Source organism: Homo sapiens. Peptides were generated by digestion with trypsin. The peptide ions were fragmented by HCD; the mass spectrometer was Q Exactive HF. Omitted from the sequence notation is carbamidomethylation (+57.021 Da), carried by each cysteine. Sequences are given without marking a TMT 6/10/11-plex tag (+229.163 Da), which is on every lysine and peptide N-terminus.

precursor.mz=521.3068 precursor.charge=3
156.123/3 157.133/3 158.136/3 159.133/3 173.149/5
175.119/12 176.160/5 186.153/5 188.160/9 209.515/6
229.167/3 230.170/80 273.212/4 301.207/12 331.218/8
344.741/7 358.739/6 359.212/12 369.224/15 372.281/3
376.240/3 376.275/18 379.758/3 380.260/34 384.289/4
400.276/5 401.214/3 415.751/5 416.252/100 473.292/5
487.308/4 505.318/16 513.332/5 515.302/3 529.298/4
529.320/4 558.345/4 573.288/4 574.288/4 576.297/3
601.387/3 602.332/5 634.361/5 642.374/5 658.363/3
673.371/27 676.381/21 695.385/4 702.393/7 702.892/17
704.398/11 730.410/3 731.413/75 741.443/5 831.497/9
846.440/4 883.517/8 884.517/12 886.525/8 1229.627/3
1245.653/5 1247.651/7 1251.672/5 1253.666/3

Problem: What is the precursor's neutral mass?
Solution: 1560.899 Da [(m/z − 1.00728) × 3].

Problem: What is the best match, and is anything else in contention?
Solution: EKDPEEK, probability 0.99

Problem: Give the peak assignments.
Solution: [(230.170, "whole tag"), (331.218, "a1"), (358.739, "b2^2"), (359.212, "b1"), (376.275, "y1"), (416.252, "b3^2"), (487.308, "y2-18"), (505.318, "y2"), (515.302, "precursor-18^3"), (529.298, "b5^2"), (634.361, "y3"), (731.413, "y4"), (831.497, "b3"), (846.440, "y5")]